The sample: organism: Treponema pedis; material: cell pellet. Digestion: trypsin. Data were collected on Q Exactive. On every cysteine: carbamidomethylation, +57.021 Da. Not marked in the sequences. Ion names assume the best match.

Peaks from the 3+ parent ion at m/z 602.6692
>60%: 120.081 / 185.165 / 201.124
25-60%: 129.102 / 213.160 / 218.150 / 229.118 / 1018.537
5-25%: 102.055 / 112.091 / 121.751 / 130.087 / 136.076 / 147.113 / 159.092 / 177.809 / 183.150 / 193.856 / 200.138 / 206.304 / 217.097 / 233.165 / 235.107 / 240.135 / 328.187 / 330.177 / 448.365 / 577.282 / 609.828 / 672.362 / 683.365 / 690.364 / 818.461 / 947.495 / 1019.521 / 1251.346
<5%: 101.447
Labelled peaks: 147.113 y1 +K; 218.150 y2 +A; 577.282 y5 +ETE; 690.364 y6 +L; 818.461 y7 +K; 947.495 y8 +E; 1018.537 y9 +A; 609.828 y11²⁺ +SL; 683.365 y12²⁺ +F; 213.160 b2 +VI; 328.187 b3 +D; 129.102 y1-H2O; 130.087 y1-NH3; 200.138 y2-H2O; 201.124 y2-NH3; 672.362 y6-H2O; 185.165 a2; 217.097 internal-FS-H2O; 229.118 internal-ID; 235.107 internal-FS; 102.055 E immonium; 120.081 F immonium
Candidate peptides:
1) VIDLFSLAEKLETEAK (prob. 0.99)
Modified residues: none | Chemical formula: C82H136N18O27 | Intensity explained: 84% | Cleavages seen: 11 of 15 | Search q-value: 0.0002 | Order not shown by the fragments: V1-I2, S6-L7, E12-E14